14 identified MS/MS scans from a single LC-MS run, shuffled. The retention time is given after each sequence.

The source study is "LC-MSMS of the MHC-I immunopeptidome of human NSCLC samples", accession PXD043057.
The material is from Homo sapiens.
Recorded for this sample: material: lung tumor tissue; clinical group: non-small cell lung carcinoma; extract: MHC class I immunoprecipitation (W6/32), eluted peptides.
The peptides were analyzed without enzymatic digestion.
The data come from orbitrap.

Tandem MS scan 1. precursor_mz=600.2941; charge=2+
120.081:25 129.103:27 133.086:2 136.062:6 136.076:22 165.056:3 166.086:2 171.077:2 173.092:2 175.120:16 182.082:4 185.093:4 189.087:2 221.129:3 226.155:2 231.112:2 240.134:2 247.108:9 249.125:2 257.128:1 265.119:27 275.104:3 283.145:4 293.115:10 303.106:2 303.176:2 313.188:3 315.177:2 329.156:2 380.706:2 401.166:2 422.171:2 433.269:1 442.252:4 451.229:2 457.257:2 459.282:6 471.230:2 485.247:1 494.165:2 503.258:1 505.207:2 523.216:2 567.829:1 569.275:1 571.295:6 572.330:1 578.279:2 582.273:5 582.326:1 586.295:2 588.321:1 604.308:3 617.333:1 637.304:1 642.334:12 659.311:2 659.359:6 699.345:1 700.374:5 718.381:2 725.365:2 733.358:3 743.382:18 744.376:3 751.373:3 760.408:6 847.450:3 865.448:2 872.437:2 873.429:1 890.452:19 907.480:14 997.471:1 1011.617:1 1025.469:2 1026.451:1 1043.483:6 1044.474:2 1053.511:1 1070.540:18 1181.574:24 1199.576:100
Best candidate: EYFTAEQRR (99%)
What each peak is:
Imm-F 120.081
Imm-Y 136.076
int. TA 173.092
y1 175.120
int. FT-CO 221.129
int. FT-H2O 231.112
int. FT 249.125
a2 265.119
b2-H2O 275.104
b2 293.115
y6²⁺ 380.706
b3-H2O 422.171
y3-NH3 442.252
y3 459.282
int. AEQR 485.247
b4-H2O 523.216
y4-NH3 571.295
y4 588.321
y5-NH3 642.334
y5 659.359
y6-NH3 743.382
y6 760.408
y7-NH3 890.452
y7 907.480
a8 997.471
b8 1025.469
y8-NH3 1053.511
y8 1070.540
prec 1199.576
tR = 37.1 min

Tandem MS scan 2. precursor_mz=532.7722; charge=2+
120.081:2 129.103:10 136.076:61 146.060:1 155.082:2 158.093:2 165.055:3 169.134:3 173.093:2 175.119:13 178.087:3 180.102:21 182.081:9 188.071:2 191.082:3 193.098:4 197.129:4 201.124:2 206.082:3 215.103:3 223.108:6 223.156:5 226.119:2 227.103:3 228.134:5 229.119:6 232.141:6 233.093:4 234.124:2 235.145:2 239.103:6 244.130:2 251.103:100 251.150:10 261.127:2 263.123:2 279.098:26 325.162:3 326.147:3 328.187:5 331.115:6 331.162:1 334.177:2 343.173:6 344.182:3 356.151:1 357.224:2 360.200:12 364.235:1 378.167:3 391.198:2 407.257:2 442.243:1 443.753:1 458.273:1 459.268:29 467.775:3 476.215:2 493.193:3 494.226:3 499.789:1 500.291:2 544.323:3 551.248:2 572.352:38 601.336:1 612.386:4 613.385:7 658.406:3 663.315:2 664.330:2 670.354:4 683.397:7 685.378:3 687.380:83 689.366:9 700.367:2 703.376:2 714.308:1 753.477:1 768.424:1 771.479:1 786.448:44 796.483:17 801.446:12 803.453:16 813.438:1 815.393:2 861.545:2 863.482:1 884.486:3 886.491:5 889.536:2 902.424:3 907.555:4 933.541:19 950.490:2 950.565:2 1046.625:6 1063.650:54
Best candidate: DYVDIVQGR (99%)
What each peak is:
Imm-Y 136.076
y1-NH3 158.093
y1 175.119
int. DI-CO 201.124
int. VD 215.103
int. VQ 228.134
int. DI 229.119
y2 232.141
a2 251.103
b2 279.098
int. VDI 328.187
y3-NH3 343.173
y3 360.200
b3 378.167
y4-NH3 442.243
y4 459.268
b4 493.193
y5 572.352
y6-NH3 670.354
y6 687.380
y7 786.448
b7-H2O 815.393
Looks chimeric with: YSDKYGLGY [z=2] - y1 182.081, y2 239.103, b4 494.226, y6 700.367, b6 714.308, y8 902.424
tR = 63.0 min

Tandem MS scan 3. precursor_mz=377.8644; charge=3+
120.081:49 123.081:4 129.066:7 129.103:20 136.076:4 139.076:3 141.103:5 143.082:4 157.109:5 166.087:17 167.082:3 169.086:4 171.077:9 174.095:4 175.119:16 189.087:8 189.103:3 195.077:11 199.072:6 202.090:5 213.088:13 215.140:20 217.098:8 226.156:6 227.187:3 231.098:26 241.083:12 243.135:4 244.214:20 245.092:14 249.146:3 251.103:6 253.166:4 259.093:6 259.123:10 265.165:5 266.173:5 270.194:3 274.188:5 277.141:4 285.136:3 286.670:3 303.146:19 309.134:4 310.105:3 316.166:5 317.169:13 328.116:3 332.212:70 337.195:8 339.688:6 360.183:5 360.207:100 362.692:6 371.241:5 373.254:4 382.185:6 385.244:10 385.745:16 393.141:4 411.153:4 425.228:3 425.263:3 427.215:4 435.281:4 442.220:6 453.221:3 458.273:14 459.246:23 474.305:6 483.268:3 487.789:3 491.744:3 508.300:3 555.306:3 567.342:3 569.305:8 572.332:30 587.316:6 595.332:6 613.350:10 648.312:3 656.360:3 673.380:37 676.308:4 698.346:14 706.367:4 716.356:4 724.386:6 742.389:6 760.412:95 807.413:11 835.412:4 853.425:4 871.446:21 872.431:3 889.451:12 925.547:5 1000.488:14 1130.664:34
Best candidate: LEESTIRHF (99%)
What each peak is:
Imm-F 120.081
y1 166.087
a2 215.140
b2 243.135
y2-H2O 285.136
y4²⁺ 286.670
y2 303.146
y5²⁺ 337.195
int. TIR 371.241
y3-NH3 442.220
int. STIR 458.273
y3 459.246
int. TIRH 508.300
y4-NH3 555.306
y4 572.332
y5-NH3 656.360
y5 673.380
y6 760.412
y7-H2O 871.446
y7-NH3 872.431
y7 889.451
y8-H2O 1000.488
tR = 54.1 min

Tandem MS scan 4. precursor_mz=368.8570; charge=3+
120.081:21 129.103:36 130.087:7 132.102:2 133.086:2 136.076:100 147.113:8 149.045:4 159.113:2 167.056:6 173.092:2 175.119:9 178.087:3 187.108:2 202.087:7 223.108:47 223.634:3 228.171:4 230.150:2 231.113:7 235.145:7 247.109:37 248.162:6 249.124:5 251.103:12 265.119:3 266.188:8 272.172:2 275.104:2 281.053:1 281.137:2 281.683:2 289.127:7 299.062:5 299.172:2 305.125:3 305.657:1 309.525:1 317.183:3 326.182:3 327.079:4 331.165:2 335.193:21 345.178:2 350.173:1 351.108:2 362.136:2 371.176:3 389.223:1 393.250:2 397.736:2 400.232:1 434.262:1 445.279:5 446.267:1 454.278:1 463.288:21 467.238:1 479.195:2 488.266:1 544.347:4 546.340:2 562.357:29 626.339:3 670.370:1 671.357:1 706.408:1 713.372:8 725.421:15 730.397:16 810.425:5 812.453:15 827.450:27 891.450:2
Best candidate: EYSYVKSTK (99%)
What each peak is:
y1-H2O 129.103
y1-NH3 130.087
Imm-Y 136.076
y1 147.113
int. YS-CO 223.108
y4-NH3²⁺ 223.634
int. VK 228.171
y2-H2O 230.150
y2 248.162
int. YS 251.103
a2 265.119
b2-H2O 275.104
y5²⁺ 281.683
y3-H2O 317.183
y3 335.193
int. SYV 350.173
b3-H2O 362.136
y4-H2O 445.279
y4 463.288
y8²⁺ 488.266
y5-H2O 544.347
y5 562.357
y6 725.421
y7 812.453
tR = 24.2 min

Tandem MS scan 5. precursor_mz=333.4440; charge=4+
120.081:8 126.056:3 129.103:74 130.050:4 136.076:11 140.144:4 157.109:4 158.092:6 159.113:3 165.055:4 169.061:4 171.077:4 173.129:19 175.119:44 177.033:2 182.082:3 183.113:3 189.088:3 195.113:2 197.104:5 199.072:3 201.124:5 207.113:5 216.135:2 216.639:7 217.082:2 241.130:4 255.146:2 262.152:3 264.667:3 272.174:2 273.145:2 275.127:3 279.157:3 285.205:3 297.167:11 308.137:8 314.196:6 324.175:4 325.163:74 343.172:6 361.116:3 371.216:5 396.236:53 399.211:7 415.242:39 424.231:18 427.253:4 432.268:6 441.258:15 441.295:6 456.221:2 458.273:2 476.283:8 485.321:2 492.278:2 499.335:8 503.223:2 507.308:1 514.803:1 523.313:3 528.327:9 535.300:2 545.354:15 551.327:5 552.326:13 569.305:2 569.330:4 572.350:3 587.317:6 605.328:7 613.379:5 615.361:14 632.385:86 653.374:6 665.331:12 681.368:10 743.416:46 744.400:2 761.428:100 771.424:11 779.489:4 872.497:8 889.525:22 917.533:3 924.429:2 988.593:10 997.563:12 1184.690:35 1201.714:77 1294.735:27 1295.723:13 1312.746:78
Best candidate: EGRVKESITRR (99%)
What each peak is:
y1-H2O 157.109
y1-NH3 158.092
b2-H2O 169.061
int. SI-CO 173.129
y1 175.119
int. SI-H2O 183.113
int. ES-CO 189.088
int. ES-H2O 199.072
int. SI 201.124
y3²⁺ 216.639
int. ES 217.082
y4-NH3²⁺ 264.667
y2-NH3 314.196
b3-H2O 325.163
b3 343.172
y3-NH3 415.242
b4-H2O 424.231
y3 432.268
int. GRVK 441.295
int. SITR 458.273
y4-NH3 528.327
y4 545.354
b5-H2O 552.326
y5-NH3 615.361
y5 632.385
b6-H2O 681.368
y6-H2O 743.416
y6-NH3 744.400
y6 761.428
y7-NH3 872.497
y7 889.525
y8 988.593
y10-NH3 1184.690
y10 1201.714
tR = 16.3 min

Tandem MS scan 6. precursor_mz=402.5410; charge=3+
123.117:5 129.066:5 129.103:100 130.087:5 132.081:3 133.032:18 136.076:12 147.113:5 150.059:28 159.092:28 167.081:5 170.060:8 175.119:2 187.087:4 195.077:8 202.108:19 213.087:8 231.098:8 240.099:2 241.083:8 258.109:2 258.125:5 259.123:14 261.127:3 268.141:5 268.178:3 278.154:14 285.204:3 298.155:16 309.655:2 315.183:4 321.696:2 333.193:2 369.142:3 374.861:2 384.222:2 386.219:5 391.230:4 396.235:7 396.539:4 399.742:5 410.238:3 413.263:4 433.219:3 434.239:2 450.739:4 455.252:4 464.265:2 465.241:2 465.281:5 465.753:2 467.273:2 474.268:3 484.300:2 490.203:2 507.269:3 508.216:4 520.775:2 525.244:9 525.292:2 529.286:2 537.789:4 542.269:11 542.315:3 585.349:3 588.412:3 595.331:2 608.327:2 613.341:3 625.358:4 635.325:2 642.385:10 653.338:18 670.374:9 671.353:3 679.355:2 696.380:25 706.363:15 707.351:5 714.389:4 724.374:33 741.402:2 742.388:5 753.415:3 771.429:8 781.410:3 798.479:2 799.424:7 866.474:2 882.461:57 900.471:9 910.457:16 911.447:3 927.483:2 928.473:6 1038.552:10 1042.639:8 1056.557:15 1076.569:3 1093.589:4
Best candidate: EEQRKAWKM (99%)
What each peak is:
y1 150.059
Imm-W 159.092
a2 231.098
b2-H2O 241.083
y2-NH3 261.127
y4²⁺ 268.141
y2 278.154
b3-H2O 369.142
int. KAW 386.219
prec-H2O³⁺ 396.539
y6²⁺ 410.238
int. QRK 413.263
y7-NH3²⁺ 465.753
y7²⁺ 474.268
int. QRKA 484.300
b4-H2O 525.244
b5-H2O 653.338
b5 671.353
a6 714.389
b6-H2O 724.374
b6 742.388
a7 900.471
b7-H2O 910.457
b7-NH3 911.447
b7 928.473
b8-H2O 1038.552
b8 1056.557
y8 1076.569
tR = 40.1 min

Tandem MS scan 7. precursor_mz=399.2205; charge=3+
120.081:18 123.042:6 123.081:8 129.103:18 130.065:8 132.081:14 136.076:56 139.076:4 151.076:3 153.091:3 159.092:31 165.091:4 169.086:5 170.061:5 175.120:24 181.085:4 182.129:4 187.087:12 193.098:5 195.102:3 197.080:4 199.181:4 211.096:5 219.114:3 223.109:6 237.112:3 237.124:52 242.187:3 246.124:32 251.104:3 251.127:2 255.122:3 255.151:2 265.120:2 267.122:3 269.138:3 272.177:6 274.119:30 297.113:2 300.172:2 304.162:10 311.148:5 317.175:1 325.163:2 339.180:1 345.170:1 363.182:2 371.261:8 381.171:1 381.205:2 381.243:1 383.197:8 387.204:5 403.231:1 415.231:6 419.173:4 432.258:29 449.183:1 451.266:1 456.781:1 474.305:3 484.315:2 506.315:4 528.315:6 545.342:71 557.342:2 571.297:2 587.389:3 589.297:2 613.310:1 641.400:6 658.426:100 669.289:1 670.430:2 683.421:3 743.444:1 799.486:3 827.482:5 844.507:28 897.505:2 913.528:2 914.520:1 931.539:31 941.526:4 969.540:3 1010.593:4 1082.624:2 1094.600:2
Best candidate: TYSWLLKER (99%)
What each peak is:
Imm-Y 136.076
Imm-W 159.092
y1 175.120
int. YS-CO 223.109
a2 237.124
int. LK 242.187
int. SW-CO 246.124
int. YS 251.104
b2 265.120
int. WL-CO 272.177
int. SW 274.119
int. WL 300.172
y2 304.162
int. SWL 387.204
y3-NH3 415.231
y3 432.258
int. LLKE 484.315
y4-NH3 528.315
y4 545.342
y5-NH3 641.400
y5 658.426
y6-NH3 827.482
y6 844.507
y7-H2O 913.528
y7-NH3 914.520
y7 931.539
y8 1094.600
tR = 83.2 min

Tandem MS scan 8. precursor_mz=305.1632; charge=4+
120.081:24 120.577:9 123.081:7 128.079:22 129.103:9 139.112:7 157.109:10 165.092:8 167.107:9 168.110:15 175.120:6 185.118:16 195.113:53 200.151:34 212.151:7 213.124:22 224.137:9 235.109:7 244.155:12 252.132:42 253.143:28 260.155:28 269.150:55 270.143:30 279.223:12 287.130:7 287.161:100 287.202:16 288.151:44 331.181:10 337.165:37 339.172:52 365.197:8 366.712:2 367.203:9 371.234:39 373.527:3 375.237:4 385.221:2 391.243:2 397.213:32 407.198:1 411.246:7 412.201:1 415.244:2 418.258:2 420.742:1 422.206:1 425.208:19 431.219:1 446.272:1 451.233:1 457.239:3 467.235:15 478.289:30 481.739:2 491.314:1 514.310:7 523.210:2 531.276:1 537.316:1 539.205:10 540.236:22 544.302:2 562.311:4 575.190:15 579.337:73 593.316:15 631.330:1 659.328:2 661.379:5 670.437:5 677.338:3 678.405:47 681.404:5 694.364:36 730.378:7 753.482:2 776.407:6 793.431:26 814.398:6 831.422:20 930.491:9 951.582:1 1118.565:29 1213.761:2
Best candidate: RMHDFRRTV (99%)
What each peak is:
Imm-F 120.081
a2 260.155
b2 288.151
y3 375.237
b3-H2O 407.198
b6²⁺ 422.206
b3 425.208
y7-NH3²⁺ 457.239
y4-NH3 514.310
b4-NH3 523.210
y8²⁺ 531.276
b4 540.236
y5-NH3 661.379
y5 678.405
y6-NH3 776.407
y6 793.431
y7 930.491
tR = 32.2 min

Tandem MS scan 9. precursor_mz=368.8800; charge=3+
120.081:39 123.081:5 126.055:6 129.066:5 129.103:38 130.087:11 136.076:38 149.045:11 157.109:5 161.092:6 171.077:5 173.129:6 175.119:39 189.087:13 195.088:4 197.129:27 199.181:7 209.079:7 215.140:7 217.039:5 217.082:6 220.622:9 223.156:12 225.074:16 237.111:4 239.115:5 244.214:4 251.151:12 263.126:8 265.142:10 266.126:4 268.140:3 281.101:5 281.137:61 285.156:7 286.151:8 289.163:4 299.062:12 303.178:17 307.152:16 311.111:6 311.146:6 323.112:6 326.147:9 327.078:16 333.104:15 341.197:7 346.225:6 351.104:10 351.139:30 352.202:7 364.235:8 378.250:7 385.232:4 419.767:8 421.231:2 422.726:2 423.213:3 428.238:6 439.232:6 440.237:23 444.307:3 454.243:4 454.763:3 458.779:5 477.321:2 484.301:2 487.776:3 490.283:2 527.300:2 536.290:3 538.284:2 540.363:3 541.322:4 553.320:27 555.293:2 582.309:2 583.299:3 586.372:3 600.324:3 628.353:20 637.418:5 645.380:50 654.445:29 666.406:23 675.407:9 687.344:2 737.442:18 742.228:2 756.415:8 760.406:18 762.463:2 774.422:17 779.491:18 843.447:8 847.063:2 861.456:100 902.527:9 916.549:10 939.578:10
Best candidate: STHLILHQR (99%)
What each peak is:
y1-H2O 157.109
a2 161.092
b2-H2O 171.077
y1 175.119
b2 189.087
y3²⁺ 220.622
y2-NH3 286.151
y2 303.178
b3 326.147
int. HLI 364.235
y3-NH3 423.213
b4 439.232
y3 440.237
y7²⁺ 458.779
int. HLIL 477.321
y4-NH3 536.290
y4 553.320
y5 666.406
y6-NH3 762.463
y6 779.491
y7 916.549
tR = 32.1 min

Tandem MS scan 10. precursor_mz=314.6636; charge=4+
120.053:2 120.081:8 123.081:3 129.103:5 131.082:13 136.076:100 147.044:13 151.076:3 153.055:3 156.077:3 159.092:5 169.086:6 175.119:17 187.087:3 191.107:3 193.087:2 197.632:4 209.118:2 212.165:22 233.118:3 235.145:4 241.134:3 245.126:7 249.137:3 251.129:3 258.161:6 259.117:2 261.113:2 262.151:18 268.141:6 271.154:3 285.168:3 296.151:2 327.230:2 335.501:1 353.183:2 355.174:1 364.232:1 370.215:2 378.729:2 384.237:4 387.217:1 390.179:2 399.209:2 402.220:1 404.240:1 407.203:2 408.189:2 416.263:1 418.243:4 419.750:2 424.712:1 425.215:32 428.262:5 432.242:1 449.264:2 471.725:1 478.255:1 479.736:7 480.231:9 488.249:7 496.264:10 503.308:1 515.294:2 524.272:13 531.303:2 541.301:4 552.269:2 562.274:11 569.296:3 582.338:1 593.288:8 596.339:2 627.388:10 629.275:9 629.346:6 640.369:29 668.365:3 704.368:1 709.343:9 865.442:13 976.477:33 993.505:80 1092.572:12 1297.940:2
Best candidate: YVQRFHYSR (99%)
What each peak is:
Imm-F 120.081
Imm-Y 136.076
y1 175.119
a2 235.145
y2 262.151
int. QR 285.168
y5²⁺ 355.174
int. VQR 384.237
y3-H2O 407.203
y3-NH3 408.189
y6-NH3²⁺ 424.712
y3 425.215
y7-H2O²⁺ 488.249
int. VQRF 531.303
y4 562.274
int. QRFH 569.296
y5 709.343
y6 865.442
b7-H2O 976.477
y7 993.505
y8 1092.572
Looks chimeric with: SARLPGVSR [z=3] - y4 418.243, b4 428.262, y5 515.294, b6 582.338
tR = 36.0 min

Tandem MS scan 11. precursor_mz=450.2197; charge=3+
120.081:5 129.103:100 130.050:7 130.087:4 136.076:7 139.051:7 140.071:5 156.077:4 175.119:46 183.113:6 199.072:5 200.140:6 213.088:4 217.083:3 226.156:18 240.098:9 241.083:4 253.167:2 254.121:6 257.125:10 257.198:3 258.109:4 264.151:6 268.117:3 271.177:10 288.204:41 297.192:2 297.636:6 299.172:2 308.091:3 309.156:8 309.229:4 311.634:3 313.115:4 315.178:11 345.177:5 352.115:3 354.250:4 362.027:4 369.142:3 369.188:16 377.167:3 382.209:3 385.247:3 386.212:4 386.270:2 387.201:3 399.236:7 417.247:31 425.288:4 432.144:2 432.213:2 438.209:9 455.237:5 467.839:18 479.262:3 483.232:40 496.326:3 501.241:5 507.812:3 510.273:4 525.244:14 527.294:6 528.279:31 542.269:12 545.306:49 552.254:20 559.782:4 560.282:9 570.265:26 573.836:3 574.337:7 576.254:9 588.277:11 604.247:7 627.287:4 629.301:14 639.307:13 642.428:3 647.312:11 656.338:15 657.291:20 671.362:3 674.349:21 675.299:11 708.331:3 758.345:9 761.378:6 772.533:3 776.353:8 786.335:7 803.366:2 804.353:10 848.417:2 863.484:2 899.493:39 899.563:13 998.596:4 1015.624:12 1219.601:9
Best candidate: ETRNSSEQELR (99%)
What each peak is:
y1 175.119
int. SE-H2O 199.072
b2-H2O 213.088
int. SE 217.083
int. EQ-H2O 240.098
int. EQ 258.109
y4-H2O²⁺ 264.151
y2-NH3 271.177
y2 288.204
b3-H2O 369.188
b3 387.201
y3-H2O 399.236
y3 417.247
b4-H2O 483.232
b4 501.241
y4-H2O 527.294
y4-NH3 528.279
y4 545.306
y9²⁺ 559.782
a5 560.282
b5-H2O 570.265
b5 588.277
a6 647.312
y5-H2O 656.338
b6-H2O 657.291
y5 674.349
b6 675.299
y6 761.378
a7 776.353
b7-H2O 786.335
b7 804.353
y7 848.417
y10 1219.601
tR = 18.4 min

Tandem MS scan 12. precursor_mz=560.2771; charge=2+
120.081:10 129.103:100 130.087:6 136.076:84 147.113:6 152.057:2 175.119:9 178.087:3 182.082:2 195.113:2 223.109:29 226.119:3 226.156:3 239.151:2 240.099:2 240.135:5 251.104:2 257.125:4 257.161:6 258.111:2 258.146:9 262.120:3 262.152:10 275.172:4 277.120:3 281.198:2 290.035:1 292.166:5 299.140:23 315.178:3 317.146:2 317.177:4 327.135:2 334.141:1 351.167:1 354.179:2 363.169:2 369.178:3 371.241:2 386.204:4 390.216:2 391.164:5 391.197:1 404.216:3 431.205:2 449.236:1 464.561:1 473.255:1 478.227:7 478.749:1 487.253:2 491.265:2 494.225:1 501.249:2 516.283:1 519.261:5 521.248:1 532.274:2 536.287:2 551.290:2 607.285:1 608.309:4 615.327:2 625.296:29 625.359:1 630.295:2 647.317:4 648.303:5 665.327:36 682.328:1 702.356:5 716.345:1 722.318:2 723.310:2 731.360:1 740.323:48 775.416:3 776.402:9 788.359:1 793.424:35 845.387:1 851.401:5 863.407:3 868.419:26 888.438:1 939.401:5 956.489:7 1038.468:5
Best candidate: YYKGGFEQK (99%)
What each peak is:
Imm-F 120.081
y1-H2O 129.103
y1-NH3 130.087
Imm-Y 136.076
y1 147.113
int. EQ-H2O 240.099
y2-H2O 257.161
int. EQ 258.111
y2-NH3 258.146
int. GGF 262.120
y2 275.172
int. FE 277.120
int. YK 292.166
a2 299.140
b2 327.135
int. GFE 334.141
y3-H2O 386.204
int. KGGF 390.216
int. GGFE 391.164
y3 404.216
b8-H2O²⁺ 478.227
y8²⁺ 478.749
y4 551.290
y5 608.309
y6-H2O 647.317
y6-NH3 648.303
y6 665.327
b6 716.345
y7-H2O 775.416
y7-NH3 776.402
y7 793.424
b7 845.387
y8 956.489
tR = 31.9 min

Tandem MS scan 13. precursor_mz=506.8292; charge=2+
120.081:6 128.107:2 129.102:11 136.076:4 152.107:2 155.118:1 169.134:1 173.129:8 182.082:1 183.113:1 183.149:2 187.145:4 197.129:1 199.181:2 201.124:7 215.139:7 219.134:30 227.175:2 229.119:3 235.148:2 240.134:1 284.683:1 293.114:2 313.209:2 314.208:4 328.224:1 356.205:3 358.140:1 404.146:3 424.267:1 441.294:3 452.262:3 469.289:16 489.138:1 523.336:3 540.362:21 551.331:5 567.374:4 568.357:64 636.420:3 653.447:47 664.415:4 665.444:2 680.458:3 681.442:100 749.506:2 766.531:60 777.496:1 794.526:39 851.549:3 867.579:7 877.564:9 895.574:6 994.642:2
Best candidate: RQALVLLTV (99%)
What each peak is:
int. LT-CO 187.145
int. LT-H2O 197.129
int. LL-CO 199.181
y2-H2O 201.124
int. LT 215.139
y2 219.134
int. LL 227.175
b4²⁺ 235.148
b5²⁺ 284.683
y3-H2O 314.208
int. LLT 328.224
b3 356.205
a4 441.294
b4-NH3 452.262
b4 469.289
a5 540.362
b5-NH3 551.331
b5 568.357
a6 653.447
b6-NH3 664.415
b6 681.442
a7 766.531
b7-NH3 777.496
b7 794.526
a8 867.579
b8-H2O 877.564
b8 895.574
tR = 108.5 min

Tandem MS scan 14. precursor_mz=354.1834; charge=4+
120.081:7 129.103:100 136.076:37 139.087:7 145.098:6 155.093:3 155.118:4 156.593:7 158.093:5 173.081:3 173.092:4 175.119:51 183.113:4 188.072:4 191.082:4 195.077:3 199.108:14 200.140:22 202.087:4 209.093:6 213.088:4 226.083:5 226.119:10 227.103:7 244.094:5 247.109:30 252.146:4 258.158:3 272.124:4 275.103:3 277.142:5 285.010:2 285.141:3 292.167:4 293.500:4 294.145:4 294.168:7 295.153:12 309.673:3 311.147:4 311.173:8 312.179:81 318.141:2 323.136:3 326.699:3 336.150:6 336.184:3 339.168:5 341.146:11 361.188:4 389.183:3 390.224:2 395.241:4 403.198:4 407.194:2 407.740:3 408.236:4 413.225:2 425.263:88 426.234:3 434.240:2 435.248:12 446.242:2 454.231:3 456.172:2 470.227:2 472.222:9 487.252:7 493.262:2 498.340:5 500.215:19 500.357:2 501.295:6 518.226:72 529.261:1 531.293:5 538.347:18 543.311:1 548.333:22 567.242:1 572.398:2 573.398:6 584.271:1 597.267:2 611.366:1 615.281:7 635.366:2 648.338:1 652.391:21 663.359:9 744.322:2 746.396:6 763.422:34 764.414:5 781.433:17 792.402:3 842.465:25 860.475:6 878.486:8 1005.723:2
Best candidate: EYKDPENILHR (99%)
What each peak is:
Imm-Y 136.076
y2²⁺ 156.593
y1-NH3 158.093
y1 175.119
int. PE-CO 199.108
int. PE-H2O 209.093
int. DP 213.088
int. EN-H2O 226.083
int. PE 227.103
int. EN 244.094
b2-H2O 275.103
int. YK 292.167
y7³⁺ 293.500
y2-H2O 294.168
y2-NH3 295.153
y2 312.179
int. PEN-H2O 323.136
y5²⁺ 326.699
int. PEN 341.146
b3-H2O 403.198
int. YKD 407.194
y3-NH3 408.236
y3 425.263
int. PENI 454.231
int. DPEN 456.172
int. KDPE 470.227
b4-H2O 518.226
y4 538.347
b5-H2O 615.281
y5-NH3 635.366
y5 652.391
b6-H2O 744.322
y6-H2O 763.422
y6-NH3 764.414
y6 781.433
y7-H2O 860.475
y7 878.486
tR = 54.7 min